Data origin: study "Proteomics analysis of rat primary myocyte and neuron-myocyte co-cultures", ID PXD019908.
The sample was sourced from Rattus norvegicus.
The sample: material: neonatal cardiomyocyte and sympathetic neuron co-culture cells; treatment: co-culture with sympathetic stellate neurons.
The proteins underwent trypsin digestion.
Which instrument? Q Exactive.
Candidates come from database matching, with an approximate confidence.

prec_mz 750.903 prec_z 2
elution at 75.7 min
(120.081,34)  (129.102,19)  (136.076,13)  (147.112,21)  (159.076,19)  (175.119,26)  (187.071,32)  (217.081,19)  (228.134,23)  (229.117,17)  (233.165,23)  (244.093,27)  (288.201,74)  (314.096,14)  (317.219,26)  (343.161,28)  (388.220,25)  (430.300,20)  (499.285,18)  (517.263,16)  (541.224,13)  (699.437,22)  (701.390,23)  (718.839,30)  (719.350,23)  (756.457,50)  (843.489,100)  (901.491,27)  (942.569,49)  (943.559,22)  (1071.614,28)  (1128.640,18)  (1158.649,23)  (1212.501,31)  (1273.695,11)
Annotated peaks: 129.10: y1-H2O; 147.11: y1; 217.08: internal SE; 228.13: b3; 229.12: internal LD; 317.22: y3; 343.16: b4; 430.30: y4; 541.22: b6-H2O; 699.44: y7; 756.46: y8; 843.49: y9; 942.57: y10; 1071.61: y11; 1158.65: y12
Proposed sequence: GGLDSEVSGPTALGIK (prob. 90%)
Modifications: none; Formula: C64H109N17O24; Calculated monoisotopic mass: 1499.7831 Da; Backbone bonds with an ion: 10 of 15; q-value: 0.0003
Apparently also in the isolation window: DAGEGGLSLAIEGPSK (2+, m/z 750.88): 187.07: b2; 244.09: b3; 388.22: y4; 517.26: y5; 901.49: y9